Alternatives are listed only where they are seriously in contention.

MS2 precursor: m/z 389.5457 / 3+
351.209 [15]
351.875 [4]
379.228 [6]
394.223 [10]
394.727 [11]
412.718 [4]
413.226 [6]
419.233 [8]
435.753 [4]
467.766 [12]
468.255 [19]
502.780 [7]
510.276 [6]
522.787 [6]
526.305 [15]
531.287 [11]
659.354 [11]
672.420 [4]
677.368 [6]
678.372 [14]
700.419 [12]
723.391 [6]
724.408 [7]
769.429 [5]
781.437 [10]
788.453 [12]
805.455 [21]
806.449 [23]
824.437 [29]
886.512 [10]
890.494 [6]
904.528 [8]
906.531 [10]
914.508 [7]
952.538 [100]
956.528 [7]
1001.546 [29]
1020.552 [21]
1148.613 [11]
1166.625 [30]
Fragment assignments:
y8+++ 351.209
y6++ 412.718
y7-H2O++ 467.766
y7-NH3++ 468.255
y8++ 526.305
y5 723.391
y6 824.437
a7 886.512
b7 914.508
y7 952.538
b8 1001.546
prec 1166.625
Ranked matches:
1) DVKTRKWSF (confident)
Chemical formula: C54H83N15O14; Share of listed intensity explained: 51%; Backbone bonds with an ion: 6 of 8; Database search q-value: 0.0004; Protein match: SWI/SNF-related matrix-associated actin-dependent regulator of chromatin subfamily A-like protein 1 (SMARCAL1, Q9NZC9); Residues: 366-374; Neutral mass: 1165.615 Da; Residues the ladder does not order: R5-W7

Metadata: This one is from Homo sapiens. Sample conditions: material: pleural effusion cells; clinical group: epithelioid malignant pleural mesothelioma; extract: HLA class I peptides (W6/32 immunoprecipitation). No protease step here; the peptides were measured undigested. Mass spectrometer used: Bruker Daltonics timsTOF series.